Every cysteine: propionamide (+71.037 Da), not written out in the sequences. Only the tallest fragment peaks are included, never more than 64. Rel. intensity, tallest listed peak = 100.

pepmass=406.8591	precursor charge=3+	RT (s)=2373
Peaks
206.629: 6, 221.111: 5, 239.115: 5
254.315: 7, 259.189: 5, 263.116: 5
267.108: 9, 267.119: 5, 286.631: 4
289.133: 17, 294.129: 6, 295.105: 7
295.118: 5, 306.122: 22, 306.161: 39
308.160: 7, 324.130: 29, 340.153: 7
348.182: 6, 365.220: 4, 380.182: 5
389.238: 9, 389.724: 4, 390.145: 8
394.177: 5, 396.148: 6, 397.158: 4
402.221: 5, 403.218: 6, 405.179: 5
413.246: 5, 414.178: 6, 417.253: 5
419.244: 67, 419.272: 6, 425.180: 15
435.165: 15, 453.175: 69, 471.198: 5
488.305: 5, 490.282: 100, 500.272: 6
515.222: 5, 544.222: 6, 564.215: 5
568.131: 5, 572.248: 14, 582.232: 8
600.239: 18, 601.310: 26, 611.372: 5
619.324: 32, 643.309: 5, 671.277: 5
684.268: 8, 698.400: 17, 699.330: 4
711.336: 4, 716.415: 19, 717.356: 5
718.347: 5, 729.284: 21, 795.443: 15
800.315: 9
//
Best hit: GEHEFEALMR - 0.99
Mods: none; Elemental formula: C52H79N15O17S; Calculated mass: 1217.5499 Da; Precursor mass error: +4.6 ppm; Cleavages seen: 6 of 9; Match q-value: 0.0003; From protein: Beta-adducin (ADD2, P35612); Species: Homo sapiens; Residues the ladder does not order: G1-H3, M9-R10
Peak assignments:
m/z 239.12: int. EH-CO
m/z 267.11: int. EH
m/z 289.13: y(2)-NH3
m/z 306.12: b(3)-H2O
m/z 306.16: y(2)
m/z 324.13: b(3)
m/z 402.22: y(3)-NH3
m/z 414.18: int. HEF
m/z 419.24: y(3)
m/z 425.18: a(4)
m/z 435.17: b(4)-H2O
m/z 453.18: b(4)
m/z 490.28: y(4)
m/z 572.25: a(5)
m/z 582.23: b(5)-H2O
m/z 600.24: b(5)
m/z 601.31: y(5)-H2O
m/z 619.32: y(5)
m/z 729.28: b(6)
m/z 800.32: b(7)

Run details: The sample comes from Homo sapiens. Conditions of this sample: material: cerebral cortex; clinical group: Alzheimer disease; extract: sarkosyl-insoluble fraction. Cleaved with trypsin. Instrument used: timsTOF Pro.